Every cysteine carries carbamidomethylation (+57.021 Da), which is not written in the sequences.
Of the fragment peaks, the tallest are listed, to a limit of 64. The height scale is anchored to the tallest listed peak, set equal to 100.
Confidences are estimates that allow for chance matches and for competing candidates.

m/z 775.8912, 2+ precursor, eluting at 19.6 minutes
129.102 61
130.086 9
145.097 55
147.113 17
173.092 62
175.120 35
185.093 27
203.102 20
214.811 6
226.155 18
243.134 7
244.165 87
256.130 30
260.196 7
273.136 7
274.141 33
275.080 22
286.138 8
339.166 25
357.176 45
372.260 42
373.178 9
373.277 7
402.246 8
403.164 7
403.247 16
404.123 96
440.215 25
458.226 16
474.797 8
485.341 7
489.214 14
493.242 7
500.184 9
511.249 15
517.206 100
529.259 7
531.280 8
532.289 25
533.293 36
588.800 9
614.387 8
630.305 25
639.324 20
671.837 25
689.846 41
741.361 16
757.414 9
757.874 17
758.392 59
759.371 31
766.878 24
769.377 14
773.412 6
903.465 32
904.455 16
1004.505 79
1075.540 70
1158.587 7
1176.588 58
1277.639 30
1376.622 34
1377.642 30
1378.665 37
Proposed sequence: TATTTATECEIKPK (99%)
Formula: C64H111N17O25S
Calculated monoisotopic mass: 1549.7658 Da
Protein match: NADH dehydrogenase [ubiquinone] 1 beta subcomplex subunit 11, mitochondrial (103317220, A0A7M7HF70)
Organism: Nasonia vitripennis
Observed mass: 1549.768 Da
Order taken from the database: T1-A2, E8-C9
Peak identities:
129.102 61 y1-H2O
130.086 9 y1-NH3
145.097 55 a2
147.113 17 y1
173.092 62 b2
175.120 35 unknown
185.093 27 int. TT-H2O
203.102 20 int. TT
214.811 6 unknown
226.155 18 y2-H2O
243.134 7 int. EI
244.165 87 y2
256.130 30 b3-H2O
260.196 7 unknown
273.136 7 unknown
274.141 33 b3
275.080 22 unknown
286.138 8 unknown
339.166 25 unknown
357.176 45 b4-H2O
372.260 42 y3
373.178 9 unknown
373.277 7 unknown
402.246 8 unknown
403.164 7 int. CEI
403.247 16 unknown
404.123 96 unknown
440.215 25 unknown
458.226 16 b5-H2O
474.797 8 unknown
485.341 7 y4
489.214 14 unknown
493.242 7 unknown
500.184 9 unknown
511.249 15 unknown
517.206 100 unknown
529.259 7 b6-H2O
531.280 8 unknown
532.289 25 unknown
533.293 36 unknown
588.800 9 y10 2+
614.387 8 y5
630.305 25 b7-H2O
639.324 20 y11 2+
671.837 25 unknown
689.846 41 y12 2+
741.361 16 unknown
757.414 9 unknown
757.874 17 unknown
758.392 59 unknown
759.371 31 unknown
766.878 24 precursor-H2O 2+
769.377 14 unknown
773.412 6 unknown
903.465 32 y7
904.455 16 unknown
1004.505 79 y8
1075.540 70 y9
1158.587 7 y10-H2O
1176.588 58 y10
1277.639 30 y11
1376.622 34 unknown
1377.642 30 unknown
1378.665 37 unknown

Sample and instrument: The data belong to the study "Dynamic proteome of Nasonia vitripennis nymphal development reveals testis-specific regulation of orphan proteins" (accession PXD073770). Sample organism: Nasonia vitripennis. Protease for the digest: trypsin. These spectra were measured on Q Exactive HF.